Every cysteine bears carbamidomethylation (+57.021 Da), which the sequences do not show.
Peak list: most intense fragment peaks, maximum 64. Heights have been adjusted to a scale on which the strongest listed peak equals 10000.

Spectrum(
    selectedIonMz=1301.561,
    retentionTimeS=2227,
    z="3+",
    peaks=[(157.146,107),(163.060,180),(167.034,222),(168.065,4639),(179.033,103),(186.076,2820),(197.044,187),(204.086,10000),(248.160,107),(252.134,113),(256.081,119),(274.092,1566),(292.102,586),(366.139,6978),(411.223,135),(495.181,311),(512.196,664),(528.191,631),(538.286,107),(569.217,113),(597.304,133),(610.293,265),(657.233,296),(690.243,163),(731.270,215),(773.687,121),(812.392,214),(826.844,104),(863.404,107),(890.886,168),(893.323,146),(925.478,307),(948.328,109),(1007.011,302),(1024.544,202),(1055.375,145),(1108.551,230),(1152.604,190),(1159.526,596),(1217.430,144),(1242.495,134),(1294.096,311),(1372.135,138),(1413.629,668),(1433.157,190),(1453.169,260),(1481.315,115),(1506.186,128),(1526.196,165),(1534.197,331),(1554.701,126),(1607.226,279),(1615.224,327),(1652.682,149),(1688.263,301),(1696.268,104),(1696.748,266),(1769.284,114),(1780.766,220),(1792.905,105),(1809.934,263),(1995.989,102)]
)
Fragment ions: oxonium HexNAc-2H2O (168.065), oxonium HexNAc-H2O (186.076), oxonium HexNAc (204.086), y2 (248.160), oxonium HexHexNAc (366.139), y3 (411.223), oxonium HexHexNAcFuc (512.196), oxonium Hex2HexNAc (528.191), y4 (597.304), y6 (812.392), y7 (925.478), Y1^2+ (1007.011), y8 (1024.544), Y2^2+ (1108.551), y9 (1152.604), Y0 (1809.934)
Candidate peptides:
1. LNDTTLQVLNTWYTK carrying about 2093 Da of N-glycan of unsettled composition [90%]

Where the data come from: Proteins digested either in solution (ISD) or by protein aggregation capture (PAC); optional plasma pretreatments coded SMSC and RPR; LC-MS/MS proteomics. The proteins had been digested by trypsin. These are HCD spectra.